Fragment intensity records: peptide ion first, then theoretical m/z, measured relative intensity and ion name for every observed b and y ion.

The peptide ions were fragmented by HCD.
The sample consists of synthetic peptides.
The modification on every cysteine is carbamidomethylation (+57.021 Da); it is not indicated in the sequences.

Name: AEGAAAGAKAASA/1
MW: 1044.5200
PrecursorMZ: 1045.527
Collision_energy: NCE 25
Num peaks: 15
400.1827 70 b5
447.2562 330 y5
471.2198 110 b6
518.2933 80 y6
528.2413 170 b7
575.3148 250 y7
599.2784 370 b8
646.3519 230 y8
717.3890 130 y9
727.3734 360 b9
798.4105 889 b10
845.4476 220 y11
869.4476 999 b11
956.4796 559 b12
974.4902 60 y12

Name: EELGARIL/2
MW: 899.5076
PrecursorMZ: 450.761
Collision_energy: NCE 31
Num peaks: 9
132.1019 40 y1
245.1860 10 y2
259.0925 130 b2
321.7185 30 y6(2+)
401.2871 90 y3
472.3242 130 y4
529.3456 999 y5
642.4297 440 y6
771.4723 30 y7

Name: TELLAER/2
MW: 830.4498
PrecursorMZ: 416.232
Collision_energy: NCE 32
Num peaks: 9
175.1190 230 y1
231.0975 539 b2
244.6450 20 y4(2+)
304.1616 50 y2
344.1816 50 b3
375.1987 350 y3
488.2827 549 y4
601.3668 999 y5
730.4094 120 y6

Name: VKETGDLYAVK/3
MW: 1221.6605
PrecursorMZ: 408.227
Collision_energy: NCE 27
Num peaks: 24
147.1128 420 y1
159.1128 10 y3(2+)
228.1707 110 b2
240.6445 160 y4(2+)
246.1812 340 y2
258.1448 20 b5(2+)
297.1865 50 y5(2+)
315.6583 150 b6(2+)
317.2183 679 y3
357.2133 60 b3
372.2003 20 b7(2+)
458.2609 30 b4
480.2816 999 y4
515.2824 40 b5
562.3033 220 y10(2+)
593.3657 190 y5
630.3093 619 b6
708.3926 70 y6
743.3934 190 b7
765.4141 30 y7
866.4618 40 y8
906.4567 10 b8
977.4938 30 b9
995.5044 20 y9

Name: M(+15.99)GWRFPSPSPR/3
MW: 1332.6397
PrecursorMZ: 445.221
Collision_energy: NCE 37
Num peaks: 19
175.1190 340 y1
205.0641 30 b2
228.6319 120 y4(2+)
272.1717 250 y2
274.1259 40 b4(2+)
320.6743 20 y6(2+)
347.6601 10 b5(2+)
359.2037 200 y3
391.1435 20 b3
394.2085 30 y7(2+)
456.2565 999 y4
472.2591 110 y8(2+)
543.2885 260 y5
547.2446 100 b4
565.2987 120 y9(2+)
593.8094 210 y10(2+)
640.3413 310 y6
694.3130 70 b5
787.4097 140 y7

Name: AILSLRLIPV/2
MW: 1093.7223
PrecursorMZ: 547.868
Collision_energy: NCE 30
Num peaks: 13
185.1284 140 b2
215.1390 999 y2
298.2125 20 b3
327.7185 20 b6(2+)
328.2231 20 y3
384.2605 20 b7(2+)
597.4083 20 y5
654.4297 30 b6
710.4923 30 y6
767.5138 140 b7
797.5244 140 y7
880.5978 669 b8
910.6084 240 y8

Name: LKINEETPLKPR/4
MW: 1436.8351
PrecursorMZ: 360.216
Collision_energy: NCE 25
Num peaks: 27
136.5895 20 y2(2+)
175.1190 60 y1
242.1863 80 b2
257.1790 10 y4(2+)
272.1717 420 y2
305.7054 619 y5(2+)
355.2704 30 b3
356.2292 340 y6(2+)
364.2029 20 b6(2+)
399.5593 10 y10(3+)
400.2667 240 y3
414.7267 20 b7(2+)
420.7505 100 y7(2+)
421.9151 30 b11(3+)
442.2576 999 y11(3+)
469.3133 20 b4
485.2718 170 y8(2+)
513.3508 170 y4
542.2933 260 y9(2+)
598.3559 10 b5
598.8353 130 y10(2+)
610.4035 390 y5
711.4512 50 y6
727.3985 20 b6
828.4462 40 b7
840.4938 30 y7
925.4989 10 b8

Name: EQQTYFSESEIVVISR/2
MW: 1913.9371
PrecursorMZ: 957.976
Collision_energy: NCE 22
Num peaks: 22
258.1085 68 b2
262.1510 301 y2
375.2350 315 y3
386.1670 110 b3
474.3035 342 y4
487.2147 110 b4
573.3719 192 y5
650.2780 123 b5
686.4559 82 y6
797.3464 123 b6
815.4985 55 y7
829.4252 219 y14(2+)
902.5306 205 y8
1031.5731 137 y9
1118.6052 643 y10
1265.6736 999 y11
1342.5797 68 b11
1428.7369 315 y12
1441.6482 96 b12
1529.7845 260 y13
1540.7166 96 b13
1657.8431 110 y14

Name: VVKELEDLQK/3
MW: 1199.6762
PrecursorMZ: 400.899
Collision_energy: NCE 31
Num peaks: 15
147.1128 360 y1
199.1441 150 b2
275.1714 320 y2
327.2391 30 b3
388.2554 430 y3
456.2816 160 b4
501.7769 659 y8(2+)
503.2824 549 y4
551.3112 160 y9(2+)
569.3657 60 b5
632.3250 330 y5
745.4091 539 y6
813.4352 60 b7
874.4517 999 y7
1002.5466 70 y8